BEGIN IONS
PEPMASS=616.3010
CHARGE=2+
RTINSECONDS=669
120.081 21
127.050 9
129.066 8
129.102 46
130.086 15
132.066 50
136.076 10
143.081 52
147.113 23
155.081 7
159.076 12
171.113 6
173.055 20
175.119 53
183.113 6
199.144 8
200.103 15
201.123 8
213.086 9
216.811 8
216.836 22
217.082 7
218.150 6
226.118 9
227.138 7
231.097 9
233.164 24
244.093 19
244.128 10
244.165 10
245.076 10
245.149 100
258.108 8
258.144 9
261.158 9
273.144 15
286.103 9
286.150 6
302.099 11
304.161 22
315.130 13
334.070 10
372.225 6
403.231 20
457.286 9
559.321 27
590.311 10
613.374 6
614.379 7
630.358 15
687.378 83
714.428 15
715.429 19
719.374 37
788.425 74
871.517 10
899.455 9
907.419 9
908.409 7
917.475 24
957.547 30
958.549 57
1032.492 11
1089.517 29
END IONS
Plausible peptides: {"AAGDETGAK(fo)VER": "strong"}
Mods: formylation on K9 | Elemental formula: C49H82N16O21 | Theoretical neutral mass: 1230.5840 Da | Precursor mass error: +2.8 ppm | Intensity explained: 39% | Bonds covered: 10 of 11 | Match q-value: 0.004 | Measured neutral mass: 1230.587 Da
Fragment annotation:
143.081 → b2
175.119 → y1
200.103 → b3
244.093 → AGD internal
286.150 → y2-18
302.099 → GDE internal
304.161 → y2
315.130 → b4
403.231 → y3
559.321 → y4
630.358 → y5
687.378 → y6
788.425 → y7
899.455 → y8-18
917.475 → y8
1032.492 → y9
1089.517 → y10

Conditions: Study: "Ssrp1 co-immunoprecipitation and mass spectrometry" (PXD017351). Organism: Mus musculus. Conditions of this sample: strain: E14 embryonic stem cells; material: cells; treatment: bait: 3HA-Ssrp1; extract: anti-HA immunoprecipitation. Proteins were proteolysed with trypsin. Instrument used: Q Exactive. Fragmentation used: HCD.